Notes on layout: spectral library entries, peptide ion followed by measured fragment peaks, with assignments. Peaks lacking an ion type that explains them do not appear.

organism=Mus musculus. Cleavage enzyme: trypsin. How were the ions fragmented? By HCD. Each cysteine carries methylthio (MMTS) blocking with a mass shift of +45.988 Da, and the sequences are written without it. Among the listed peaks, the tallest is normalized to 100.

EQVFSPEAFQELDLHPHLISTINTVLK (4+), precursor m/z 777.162
199.107 17 int. PE-CO
207.113 15 int. FS-CO
219.149 14 int. VF-CO
227.103 70 int. PE
235.107 14 int. FS
235.119 11 int. HP
240.098 100 b2-H2O
241.082 12 b2-NH3
247.144 11 int. VF
258.109 51 b2
260.198 19 y2
276.134 11 int. FQ
298.139 30 int. PEA
314.134 14 int. SPE
339.166 82 b3-H2O
357.176 21 b3
385.172 13 int. SPEA
445.209 12 int. PEAF
573.269 17 b5-H2O
591.276 17 b5
668.403 45 y12^2+
736.932 16 y13^2+
793.474 30 y14^2+
839.122 98 y22^3+
850.987 22 y15^2+
868.132 36 y23^3+
875.520 31 y8
888.406 17 b8
907.530 28 y16^2+
908.033 35 y16^2+ iso1
963.047 16 y17-H2O^2+
972.052 61 y17^2+
988.602 27 y9
1027.076 16 y18-H2O^2+
1027.572 32 y18-NH3^2+
1036.081 54 y18^2+
1101.688 12 y10
1109.615 52 y19^2+
1145.134 45 y20^2+
1209.653 24 y21^2+
1258.182 19 y22^2+
1335.797 63 y12
Posterior probability: 99%

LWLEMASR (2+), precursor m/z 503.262
84.045 5 E-H2O immonium
86.097 67 L/I immonium
158.092 2 y1-NH3
159.092 22 W immonium
175.119 10 y1
272.175 45 a2
300.170 39 b2
333.188 5 y3
438.208 4 y7-NH3^2+
464.229 18 y4
593.272 39 y5
706.355 100 y6
892.438 11 y7
Posterior probability: 99%